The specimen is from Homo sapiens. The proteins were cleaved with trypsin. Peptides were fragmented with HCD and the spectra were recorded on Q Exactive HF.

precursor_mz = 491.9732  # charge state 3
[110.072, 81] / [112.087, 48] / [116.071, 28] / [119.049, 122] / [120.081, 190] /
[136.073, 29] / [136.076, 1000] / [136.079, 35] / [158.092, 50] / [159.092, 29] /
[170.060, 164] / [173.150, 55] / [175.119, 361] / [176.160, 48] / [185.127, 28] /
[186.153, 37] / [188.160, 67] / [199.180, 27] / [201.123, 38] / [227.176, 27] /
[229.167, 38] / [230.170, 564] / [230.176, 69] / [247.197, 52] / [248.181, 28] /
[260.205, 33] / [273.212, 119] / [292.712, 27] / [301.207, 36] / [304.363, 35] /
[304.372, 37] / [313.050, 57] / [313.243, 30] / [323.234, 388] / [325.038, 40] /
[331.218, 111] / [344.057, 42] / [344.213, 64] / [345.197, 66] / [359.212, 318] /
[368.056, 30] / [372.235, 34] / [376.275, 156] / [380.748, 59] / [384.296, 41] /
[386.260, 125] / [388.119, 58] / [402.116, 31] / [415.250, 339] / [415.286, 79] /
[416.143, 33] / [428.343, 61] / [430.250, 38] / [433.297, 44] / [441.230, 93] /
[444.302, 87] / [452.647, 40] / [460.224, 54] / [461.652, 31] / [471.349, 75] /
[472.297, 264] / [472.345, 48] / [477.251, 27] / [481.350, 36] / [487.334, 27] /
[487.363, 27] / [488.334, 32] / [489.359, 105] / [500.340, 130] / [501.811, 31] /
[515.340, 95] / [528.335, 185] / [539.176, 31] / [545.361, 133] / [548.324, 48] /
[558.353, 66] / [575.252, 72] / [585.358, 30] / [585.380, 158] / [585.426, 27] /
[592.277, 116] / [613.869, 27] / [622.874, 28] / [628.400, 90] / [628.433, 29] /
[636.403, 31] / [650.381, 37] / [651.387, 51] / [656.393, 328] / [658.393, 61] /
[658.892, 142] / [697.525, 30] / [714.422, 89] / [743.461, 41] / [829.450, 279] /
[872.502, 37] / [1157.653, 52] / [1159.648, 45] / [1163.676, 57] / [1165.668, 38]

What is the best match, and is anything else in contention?
[TMT6plex]-EIIEDIK[TMT6plex]R
How sure: firm, 99%
Lower-ranked matches: none found

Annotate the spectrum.
112.087 is imm R-NH3 | 158.092 is y1-NH3+ | 175.119 is y1+ | 230.170 is tag ion | 323.234 is y3++ | 331.218 is a1+ | 359.212 is b1+ | 372.235 is y4-NH3++ | 380.748 is y4++ | 444.302 is a2+ | 472.297 is b2+ | 501.811 is y6++ | 558.353 is y7++ | 585.380 is b3+ | 628.433 is y3-NH3+ | 714.422 is b4+ | 743.461 is y4-NH3+ | 829.450 is b5+ | 872.502 is y5-NH3+